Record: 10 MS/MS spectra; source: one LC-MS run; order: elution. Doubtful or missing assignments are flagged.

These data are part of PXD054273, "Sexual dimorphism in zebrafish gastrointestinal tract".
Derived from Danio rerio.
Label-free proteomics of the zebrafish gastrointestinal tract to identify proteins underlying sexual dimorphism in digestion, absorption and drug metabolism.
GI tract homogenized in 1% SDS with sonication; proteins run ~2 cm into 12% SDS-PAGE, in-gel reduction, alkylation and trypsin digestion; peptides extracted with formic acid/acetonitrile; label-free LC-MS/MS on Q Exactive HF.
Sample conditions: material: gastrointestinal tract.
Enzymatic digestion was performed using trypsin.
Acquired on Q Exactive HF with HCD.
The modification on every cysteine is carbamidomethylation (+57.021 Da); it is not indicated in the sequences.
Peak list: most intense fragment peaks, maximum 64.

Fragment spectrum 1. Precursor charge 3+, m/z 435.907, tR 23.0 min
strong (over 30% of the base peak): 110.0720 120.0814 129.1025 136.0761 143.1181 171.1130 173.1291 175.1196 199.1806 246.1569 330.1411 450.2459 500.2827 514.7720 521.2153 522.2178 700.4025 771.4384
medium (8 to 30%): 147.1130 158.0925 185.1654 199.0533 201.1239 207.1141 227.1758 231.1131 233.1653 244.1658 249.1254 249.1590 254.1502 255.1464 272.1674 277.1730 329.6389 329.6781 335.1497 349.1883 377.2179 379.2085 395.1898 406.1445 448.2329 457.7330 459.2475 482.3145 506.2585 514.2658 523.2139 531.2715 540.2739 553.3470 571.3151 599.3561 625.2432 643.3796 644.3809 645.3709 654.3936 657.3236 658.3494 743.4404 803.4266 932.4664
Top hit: LLFEDGKEVQK (fairly confident, 90%)
Modifications: none; Matched intensity: 15%; Bonds covered: 4 of 10; From protein: LETM1 domain-containing protein 1 isoform X1 (letmd1, A0A8M6YVW3); Protein's organism: Danio rerio; Order not fixed by the main ion series: F3-K7, V9-Q10
Peaks accounted for: 120.08 -> immonium F | 129.10 -> y1-H2O | 147.11 -> y1 | 199.18 -> a2 | 227.18 -> b2 | 457.73 -> b8-H2O^2 | 531.27 -> y9-H2O^2 | 540.27 -> y9^2 | 657.32 -> b6-H2O | 803.43 -> b7 | 932.47 -> b8

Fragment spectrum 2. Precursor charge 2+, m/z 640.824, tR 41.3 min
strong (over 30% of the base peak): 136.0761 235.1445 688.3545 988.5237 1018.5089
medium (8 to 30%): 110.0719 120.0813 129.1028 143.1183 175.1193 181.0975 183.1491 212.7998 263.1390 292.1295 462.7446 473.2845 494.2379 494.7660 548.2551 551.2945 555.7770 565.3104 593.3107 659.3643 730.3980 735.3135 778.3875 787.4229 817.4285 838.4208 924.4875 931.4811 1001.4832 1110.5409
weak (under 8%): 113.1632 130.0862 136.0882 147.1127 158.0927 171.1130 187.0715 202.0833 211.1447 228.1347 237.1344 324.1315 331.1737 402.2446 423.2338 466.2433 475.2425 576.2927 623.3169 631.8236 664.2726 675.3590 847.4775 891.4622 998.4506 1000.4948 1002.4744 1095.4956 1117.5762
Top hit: YVSNSAWANIR (confident, 99%)
Modifications: none; Matched intensity: 50%; Bonds covered: 9 of 10; From protein: Deoxyribonuclease-1 isoform X1 (dnase1, A0AC58ILR1); Protein's organism: Danio rerio; Order not fixed by the main ion series: N9-I10
Peaks accounted for: 136.08 -> immonium Y | 158.09 -> y1-NH3 | 175.12 -> y1 | 202.08 -> internal-SN | 228.13 -> internal-NI | 235.14 -> a2 | 263.14 -> b2 | 402.24 -> y3 | 466.24 -> y8^2 | 473.28 -> y4 | 631.82 -> p-H2O^2 | 659.36 -> y5 | 730.40 -> y6 | 817.43 -> y7 | 931.48 -> y8 | 1000.49 -> y9-H2O | 1001.48 -> y9-NH3 | 1018.51 -> y9 | 1117.58 -> y10

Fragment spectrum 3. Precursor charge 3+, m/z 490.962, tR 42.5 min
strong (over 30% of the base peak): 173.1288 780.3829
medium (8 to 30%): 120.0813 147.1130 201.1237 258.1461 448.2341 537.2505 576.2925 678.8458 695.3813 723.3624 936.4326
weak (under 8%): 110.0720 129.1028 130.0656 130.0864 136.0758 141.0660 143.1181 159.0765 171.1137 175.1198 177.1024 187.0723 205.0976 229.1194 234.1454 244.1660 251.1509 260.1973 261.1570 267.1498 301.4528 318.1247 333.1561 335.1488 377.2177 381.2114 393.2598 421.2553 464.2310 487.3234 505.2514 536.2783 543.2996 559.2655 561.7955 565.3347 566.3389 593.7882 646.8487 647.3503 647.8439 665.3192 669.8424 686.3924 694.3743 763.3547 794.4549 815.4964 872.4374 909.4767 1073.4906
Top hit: KPAM(ox)VLNTLQVIK (fairly confident, 90%)
Modifications: oxidation on M4; Matched intensity: 7%; Bonds covered: 5 of 12; From protein: Cytochrome P450 2AA12 (cyp2aa12, A0A0R4IQ46); Protein's organism: Danio rerio; Order not fixed by the main ion series: K1-V5, N7-L9, Q10-V11
Peaks accounted for: 129.10 -> y1-H2O | 130.09 -> y1-NH3 | 147.11 -> y1 | 244.17 -> y4^2 | 260.20 -> y2 | 487.32 -> y4 | 543.30 -> b5 | 815.50 -> y7
Likely co-fragmented peptide: IGILHGDVEEM(ox)LK, 3+, precursor 490.59. Ions: 171.11 -> b2 | 536.28 -> y4 | 665.32 -> y5 | 936.43 -> y8 | 1073.49 -> y9

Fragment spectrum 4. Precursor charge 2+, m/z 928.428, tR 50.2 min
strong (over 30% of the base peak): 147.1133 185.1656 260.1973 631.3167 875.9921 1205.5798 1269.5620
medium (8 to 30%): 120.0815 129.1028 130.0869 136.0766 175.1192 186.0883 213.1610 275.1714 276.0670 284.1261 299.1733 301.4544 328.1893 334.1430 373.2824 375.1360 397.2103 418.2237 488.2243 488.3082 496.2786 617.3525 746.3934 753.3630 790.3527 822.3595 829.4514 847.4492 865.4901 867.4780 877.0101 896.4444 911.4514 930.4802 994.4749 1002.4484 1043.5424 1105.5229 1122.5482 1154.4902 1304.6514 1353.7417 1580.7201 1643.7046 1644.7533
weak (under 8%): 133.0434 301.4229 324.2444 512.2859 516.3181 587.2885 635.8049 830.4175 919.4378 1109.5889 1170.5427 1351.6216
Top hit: IVDCVM(ox)QM(ox)TEEDILK (confident, 99%)
Modifications: oxidation on M6 and oxidation on M8; Matched intensity: 49%; Bonds covered: 13 of 14; From protein: Uncharacterized protein ces2b (ces2b, A0A8M9PZ17); Protein's organism: Danio rerio; Order not fixed by the main ion series: I1-V2
Peaks accounted for: 129.10 -> y1-H2O | 130.09 -> y1-NH3 | 133.04 -> immonium C(cam) | 147.11 -> y1 | 185.17 -> a2 | 213.16 -> b2 | 260.20 -> y2 | 328.19 -> b3 | 373.28 -> y3 | 375.14 -> internal-VDC | 488.22 -> b4 | 488.31 -> y4 | 587.29 -> b5 | 617.35 -> y5 | 746.39 -> y6 | 790.35 -> y13-CH4SO^2 | 822.36 -> y13^2 | 830.42 -> y7-NH3 | 847.45 -> y7 | 919.44 -> p-H2O^2 | 930.48 -> y8-CH4SO | 994.47 -> y8 | 1105.52 -> y9-NH3 | 1122.55 -> y9 | 1205.58 -> y10-CH4SO | 1269.56 -> y10 | 1304.65 -> y11-CH4SO | 1351.62 -> y11-NH3 | 1643.70 -> y13

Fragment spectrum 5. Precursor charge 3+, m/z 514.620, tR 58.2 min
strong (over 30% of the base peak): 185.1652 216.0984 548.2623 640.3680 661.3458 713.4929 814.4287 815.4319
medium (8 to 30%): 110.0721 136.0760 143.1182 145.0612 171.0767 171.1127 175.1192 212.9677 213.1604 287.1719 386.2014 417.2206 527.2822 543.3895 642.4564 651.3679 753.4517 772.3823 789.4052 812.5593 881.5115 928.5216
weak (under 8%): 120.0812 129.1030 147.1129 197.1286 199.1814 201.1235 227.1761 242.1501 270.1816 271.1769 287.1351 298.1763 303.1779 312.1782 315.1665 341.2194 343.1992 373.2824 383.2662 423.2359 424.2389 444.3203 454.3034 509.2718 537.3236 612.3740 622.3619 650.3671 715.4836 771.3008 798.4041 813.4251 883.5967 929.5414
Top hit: KVDPSLLQIMNQR (confident, 99%)
Modifications: none; Matched intensity: 30%; Bonds covered: 9 of 12; From protein: N-acetylglucosamine-6-sulfatase (gnsb, A0A0R4IMG2); Protein's organism: Danio rerio; Order not fixed by the main ion series: K1-D3, P4-S5
Peaks accounted for: 175.12 -> y1 | 298.18 -> internal-PSL | 303.18 -> y2 | 343.20 -> b3 | 417.22 -> y3 | 509.27 -> b5-H2O | 527.28 -> b5 | 548.26 -> y4 | 612.37 -> a6 | 622.36 -> b6-H2O | 640.37 -> b6 | 661.35 -> y5 | 753.45 -> b7 | 772.38 -> y6-NH3 | 789.41 -> y6 | 881.51 -> b8

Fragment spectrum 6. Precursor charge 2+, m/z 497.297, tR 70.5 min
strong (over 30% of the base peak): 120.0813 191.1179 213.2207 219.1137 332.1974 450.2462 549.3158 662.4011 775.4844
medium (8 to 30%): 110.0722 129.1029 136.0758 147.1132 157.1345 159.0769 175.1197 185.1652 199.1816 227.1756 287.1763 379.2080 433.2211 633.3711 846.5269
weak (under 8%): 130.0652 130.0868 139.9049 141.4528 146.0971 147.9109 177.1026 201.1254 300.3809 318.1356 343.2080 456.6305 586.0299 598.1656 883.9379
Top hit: FAILVAGFR (confident, 99%)
Modifications: none; Matched intensity: 72%; Bonds covered: 7 of 8; From protein: Esterase OVCA2 (ovca2, Q503Y4); Protein's organism: Danio rerio; Order not fixed by the main ion series: G7-F8
Peaks accounted for: 120.08 -> immonium F | 175.12 -> y1 | 191.12 -> a2 | 199.18 -> internal-IL-CO | 219.11 -> b2 | 227.18 -> internal-IL | 332.20 -> b3 | 379.21 -> y3 | 433.22 -> y4-NH3 | 450.25 -> y4 | 549.32 -> y5 | 662.40 -> y6 | 775.48 -> y7 | 846.53 -> y8

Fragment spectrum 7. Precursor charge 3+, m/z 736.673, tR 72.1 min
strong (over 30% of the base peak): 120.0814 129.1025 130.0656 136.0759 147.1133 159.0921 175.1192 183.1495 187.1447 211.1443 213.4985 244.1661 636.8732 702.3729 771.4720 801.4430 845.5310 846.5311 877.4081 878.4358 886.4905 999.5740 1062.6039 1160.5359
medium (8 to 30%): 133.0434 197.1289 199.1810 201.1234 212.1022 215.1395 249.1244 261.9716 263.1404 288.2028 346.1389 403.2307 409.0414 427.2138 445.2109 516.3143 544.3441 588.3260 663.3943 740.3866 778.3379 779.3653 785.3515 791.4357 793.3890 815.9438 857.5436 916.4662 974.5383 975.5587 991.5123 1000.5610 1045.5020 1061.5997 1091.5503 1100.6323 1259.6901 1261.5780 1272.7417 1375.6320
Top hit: EFSVCPLNTDEDVNNWLR (confident, 99%)
Modifications: only the fixed ones; Matched intensity: 25%; Bonds covered: 11 of 17; From protein: Ester hydrolase C11orf54 homolog (zgc:85789, Q6NWE0); Protein's organism: Danio rerio; Order not fixed by the main ion series: E1-C5, P6-L7, N15-W16
Peaks accounted for: 120.08 -> immonium F | 133.04 -> immonium C(cam) | 159.09 -> immonium W | 175.12 -> y1 | 249.12 -> a2 | 288.20 -> y2 | 346.14 -> b3-H2O | 445.21 -> b4-H2O | 588.33 -> y4 | 702.37 -> y5 | 793.39 -> y13^2 | 801.44 -> y6 | 916.47 -> y7 | 1045.50 -> y8 | 1160.54 -> y9 | 1261.58 -> y10 | 1375.63 -> y11

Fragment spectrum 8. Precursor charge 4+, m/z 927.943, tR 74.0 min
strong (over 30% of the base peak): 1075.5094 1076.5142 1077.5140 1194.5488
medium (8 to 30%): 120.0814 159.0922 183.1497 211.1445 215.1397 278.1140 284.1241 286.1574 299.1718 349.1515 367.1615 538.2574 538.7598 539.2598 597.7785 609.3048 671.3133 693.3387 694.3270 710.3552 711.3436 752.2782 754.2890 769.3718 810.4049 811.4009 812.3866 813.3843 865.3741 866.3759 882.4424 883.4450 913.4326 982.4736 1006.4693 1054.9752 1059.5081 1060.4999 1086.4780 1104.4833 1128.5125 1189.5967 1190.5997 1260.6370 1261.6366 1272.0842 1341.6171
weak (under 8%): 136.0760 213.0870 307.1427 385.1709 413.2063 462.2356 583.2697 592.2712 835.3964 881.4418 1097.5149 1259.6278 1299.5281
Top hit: VWVTESDGETPLVGEVWPGETVFPDFTNEACIK (tentative, 60%)
Peaks accounted for: 120.08 -> immonium F | 159.09 -> immonium W | 286.16 -> b2 | 597.78 -> y10^2 | 671.31 -> y11^2 | 835.40 -> y7 | 982.47 -> y8 | 1086.48 -> b10-H2O | 1097.51 -> y9 | 1104.48 -> b10 | 1194.55 -> y10 | 1341.62 -> y11

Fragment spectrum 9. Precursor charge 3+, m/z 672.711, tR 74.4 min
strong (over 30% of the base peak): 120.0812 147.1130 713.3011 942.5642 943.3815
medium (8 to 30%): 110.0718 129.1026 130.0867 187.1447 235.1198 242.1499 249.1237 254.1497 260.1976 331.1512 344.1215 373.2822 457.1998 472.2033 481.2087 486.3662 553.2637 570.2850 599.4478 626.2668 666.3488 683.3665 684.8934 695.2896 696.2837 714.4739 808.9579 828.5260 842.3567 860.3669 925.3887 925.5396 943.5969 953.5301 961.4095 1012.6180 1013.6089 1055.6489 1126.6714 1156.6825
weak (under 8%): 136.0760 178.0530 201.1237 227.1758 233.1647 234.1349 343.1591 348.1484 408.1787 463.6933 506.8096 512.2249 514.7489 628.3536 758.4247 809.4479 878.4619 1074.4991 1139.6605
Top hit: ASLQTFLENPSALLDKIR (fairly confident, 90%)
Modifications: none; Matched intensity: 22%; Bonds covered: 7 of 17; Order not fixed by the main ion series: A1-Q4, P10-S11, A12-R18
Peaks accounted for: 120.08 -> immonium F | 254.15 -> b3-H2O | 506.81 -> y9^2 | 628.35 -> y11^2 | 684.89 -> y12^2 | 758.42 -> y13^2 | 808.96 -> y14^2 | 828.53 -> y7 | 1012.62 -> y9 | 1126.67 -> y10
Likely co-fragmented peptide: HPNYNSFTINNDILLIK, 3+, precursor 672.69. Ions: 147.11 -> y1 | 235.12 -> b2 | 260.20 -> y2 | 373.28 -> y3 | 486.37 -> y4 | 512.22 -> b4 | 599.45 -> y5 | 626.27 -> b5 | 713.30 -> b6 | 714.47 -> y6 | 860.37 -> b7 | 942.56 -> y8 | 961.41 -> b8 | 1055.65 -> y9 | 1074.50 -> b9

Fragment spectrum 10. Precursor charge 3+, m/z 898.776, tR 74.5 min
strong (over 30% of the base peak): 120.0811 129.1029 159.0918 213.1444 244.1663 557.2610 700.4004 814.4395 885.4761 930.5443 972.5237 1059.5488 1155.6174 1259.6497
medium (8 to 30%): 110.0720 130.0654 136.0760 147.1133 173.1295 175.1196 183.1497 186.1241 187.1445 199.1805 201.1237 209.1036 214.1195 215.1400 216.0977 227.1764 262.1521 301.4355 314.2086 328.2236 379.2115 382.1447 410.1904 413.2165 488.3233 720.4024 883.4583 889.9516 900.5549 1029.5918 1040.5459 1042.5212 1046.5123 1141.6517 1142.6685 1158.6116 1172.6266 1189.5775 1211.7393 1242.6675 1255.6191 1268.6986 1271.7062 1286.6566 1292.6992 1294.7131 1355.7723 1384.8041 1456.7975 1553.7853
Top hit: YNSWATINDWAISISSANPDLISR (fairly confident, 90%)
Modifications: none; Matched intensity: 34%; Bonds covered: 10 of 23; From protein: Carboxypeptidase B (cpb1, F1QJN9); Protein's organism: Danio rerio; Order not fixed by the main ion series: Y1-I12, P19-D20
Peaks accounted for: 136.08 -> immonium Y | 159.09 -> immonium W | 175.12 -> y1 | 262.15 -> y2 | 314.21 -> internal-ISI | 488.32 -> y4 | 700.40 -> y6 | 814.44 -> y7 | 885.48 -> y8 | 972.52 -> y9 | 1042.52 -> y10-NH3 | 1059.55 -> y10 | 1155.62 -> y11-NH3 | 1172.63 -> y11 | 1259.65 -> y12